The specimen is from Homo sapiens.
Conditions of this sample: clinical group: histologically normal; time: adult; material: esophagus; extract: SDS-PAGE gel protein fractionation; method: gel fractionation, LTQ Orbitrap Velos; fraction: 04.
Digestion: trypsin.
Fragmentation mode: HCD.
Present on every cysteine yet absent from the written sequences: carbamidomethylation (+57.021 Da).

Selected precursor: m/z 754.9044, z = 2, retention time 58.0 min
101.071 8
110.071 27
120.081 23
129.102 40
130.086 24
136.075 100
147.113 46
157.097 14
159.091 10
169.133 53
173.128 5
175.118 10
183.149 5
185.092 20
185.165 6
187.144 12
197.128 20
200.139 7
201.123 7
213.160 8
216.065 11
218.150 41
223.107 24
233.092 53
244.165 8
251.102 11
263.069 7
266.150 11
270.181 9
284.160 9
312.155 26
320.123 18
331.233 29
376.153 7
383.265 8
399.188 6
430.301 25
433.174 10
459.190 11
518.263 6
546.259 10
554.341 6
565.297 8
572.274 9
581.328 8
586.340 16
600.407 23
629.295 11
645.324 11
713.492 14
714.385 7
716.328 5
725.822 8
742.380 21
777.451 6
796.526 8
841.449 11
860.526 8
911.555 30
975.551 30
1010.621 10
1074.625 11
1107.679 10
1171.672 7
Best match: YSSPVDM(ox)LGIVLAK
How sure: almost certain, 99%
Other possibilities: none close
Modifications: oxidation on M7
Molecular formula: C68H113N15O21S
Precursor mass error: -0.9 ppm
Matched intensity: 79%
Species: Homo sapiens
Observed mass: 1507.794 Da
Residues whose order the peaks leave open: Y1-S2, G9-I10
Marked peaks:
129.102 → y1-H2O
130.086 → y1-NH3
136.075 → imm(Y)
147.113 → y1
157.097 → SP-CO internal
169.133 → PV-CO internal
185.092 → SP internal
185.165 → IV-CO internal
197.128 → PV internal
200.139 → y2-H2O
201.123 → y2-NH3
213.160 → IV internal
218.150 → y2
223.107 → a2
233.092 → b2-H2O
251.102 → b2
263.069 → DM(ox) internal
266.150 → SPV-H2O internal
270.181 → GIV internal
284.160 → SPV internal
312.155 → PVD internal
320.123 → b3-H2O
331.233 → y3
376.153 → DM(ox)L internal
383.265 → LGIV internal
399.188 → SPVD internal
430.301 → y4
433.174 → DM(ox)LG internal
459.190 → PVDM(ox) internal
554.341 → y11-CH4SO²⁺
572.274 → PVDM(ox)L internal
586.340 → y11²⁺
600.407 → y6
629.295 → PVDM(ox)LG internal
713.492 → y7
796.526 → y8-CH4SO
860.526 → y8
911.555 → y9-CH4SO
975.551 → y9
1010.621 → y10-CH4SO
1074.625 → y10
1107.679 → y11-CH4SO
1171.672 → y11